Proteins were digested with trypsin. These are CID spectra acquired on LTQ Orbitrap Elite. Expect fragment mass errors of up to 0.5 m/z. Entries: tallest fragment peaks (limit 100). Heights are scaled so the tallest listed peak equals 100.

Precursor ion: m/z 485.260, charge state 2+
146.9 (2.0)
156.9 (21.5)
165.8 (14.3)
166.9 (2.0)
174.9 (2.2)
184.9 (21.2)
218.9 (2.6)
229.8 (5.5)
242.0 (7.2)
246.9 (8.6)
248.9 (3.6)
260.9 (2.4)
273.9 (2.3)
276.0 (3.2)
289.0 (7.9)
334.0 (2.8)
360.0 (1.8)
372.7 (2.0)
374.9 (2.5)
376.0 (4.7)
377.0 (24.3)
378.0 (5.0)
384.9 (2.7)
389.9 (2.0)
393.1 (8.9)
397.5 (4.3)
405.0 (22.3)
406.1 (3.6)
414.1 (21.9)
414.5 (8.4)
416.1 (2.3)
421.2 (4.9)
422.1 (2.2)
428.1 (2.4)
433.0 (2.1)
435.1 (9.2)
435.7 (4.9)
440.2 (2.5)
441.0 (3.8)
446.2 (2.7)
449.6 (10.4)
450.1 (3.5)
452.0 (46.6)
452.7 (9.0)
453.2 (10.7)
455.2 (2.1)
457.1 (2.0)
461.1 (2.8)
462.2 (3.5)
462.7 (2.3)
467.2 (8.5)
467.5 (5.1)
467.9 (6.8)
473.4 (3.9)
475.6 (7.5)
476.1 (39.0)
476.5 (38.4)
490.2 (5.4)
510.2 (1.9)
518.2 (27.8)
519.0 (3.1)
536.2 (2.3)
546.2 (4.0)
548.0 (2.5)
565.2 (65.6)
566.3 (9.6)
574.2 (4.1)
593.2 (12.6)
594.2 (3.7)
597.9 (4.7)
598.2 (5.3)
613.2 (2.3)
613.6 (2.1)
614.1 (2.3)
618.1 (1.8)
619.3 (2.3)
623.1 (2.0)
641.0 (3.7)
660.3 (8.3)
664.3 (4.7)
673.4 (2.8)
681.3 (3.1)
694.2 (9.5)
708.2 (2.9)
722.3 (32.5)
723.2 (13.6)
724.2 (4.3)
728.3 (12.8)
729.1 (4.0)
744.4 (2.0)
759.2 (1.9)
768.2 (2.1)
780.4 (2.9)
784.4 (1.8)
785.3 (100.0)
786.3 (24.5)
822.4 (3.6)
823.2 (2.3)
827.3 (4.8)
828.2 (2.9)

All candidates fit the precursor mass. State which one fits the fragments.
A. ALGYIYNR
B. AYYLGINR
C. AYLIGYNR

A = ALGYIYNR. For the b and y ions, the match counts are 13 for A, 5 for B and 7 for C.

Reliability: 99%
What each peak is:
m/z 156.9: a2+ or y1-H2O+
m/z 174.9: y1+
m/z 184.9: b2+
m/z 242.0: b3+
m/z 289.0: y2+
m/z 393.1: y6++
m/z 405.0: b4+
m/z 406.1: b4+ isotope
m/z 435.1: y3-NH3+
m/z 449.6: y7++
m/z 452.0: y3+
m/z 476.1: precursor-H2O++
m/z 518.2: b5+
m/z 519.0: b5+ isotope
m/z 565.2: y4+
m/z 566.3: y4+ isotope
m/z 681.3: b6+
m/z 728.3: y5+
m/z 729.1: y5+ isotope
m/z 785.3: y6+
m/z 786.3: y6+ isotope